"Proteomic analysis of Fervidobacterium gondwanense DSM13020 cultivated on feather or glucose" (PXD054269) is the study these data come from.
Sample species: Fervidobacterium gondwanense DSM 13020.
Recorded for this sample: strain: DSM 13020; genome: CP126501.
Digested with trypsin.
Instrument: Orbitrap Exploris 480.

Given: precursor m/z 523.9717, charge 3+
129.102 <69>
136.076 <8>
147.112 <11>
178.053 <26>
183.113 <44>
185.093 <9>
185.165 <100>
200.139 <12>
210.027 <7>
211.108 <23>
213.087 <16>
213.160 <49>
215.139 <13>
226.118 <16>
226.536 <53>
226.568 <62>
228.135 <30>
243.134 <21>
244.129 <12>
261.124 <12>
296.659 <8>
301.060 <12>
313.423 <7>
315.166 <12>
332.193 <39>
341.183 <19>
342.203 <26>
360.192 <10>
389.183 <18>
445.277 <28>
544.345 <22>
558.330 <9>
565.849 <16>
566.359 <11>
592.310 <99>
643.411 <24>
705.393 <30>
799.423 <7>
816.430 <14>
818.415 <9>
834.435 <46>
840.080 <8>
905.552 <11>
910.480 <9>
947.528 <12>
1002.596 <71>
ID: LNPDKPYVVVLGGAK (high)
PTMs: none | Molecular formula: C73H120N18O20 | Share of listed intensity explained: 35% | Backbone bonds with an ion: 9 of 14 | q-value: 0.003 | Source protein: Phosphoglycerate kinase (pgk, A0A1M7T5Y9) | Location: 183-197 | Species: Fervidobacterium gondwanense | Cleavage: one end was not made by the enzyme
Ions assigned: 129.102 (y1-H2O), 136.076 (Y immonium), 147.112 (y1), 200.139 (a2), 211.108 (b2-NH3), 228.135 (b2), 315.166 (y4-NH3), 332.193 (y4), 341.183 (int PDK), 360.192 (int PYV), 445.277 (y5), 544.345 (y6), 558.330 (int PYVVV), 565.849 (y11 2+), 643.411 (y7), 905.552 (y9), 1002.596 (y10)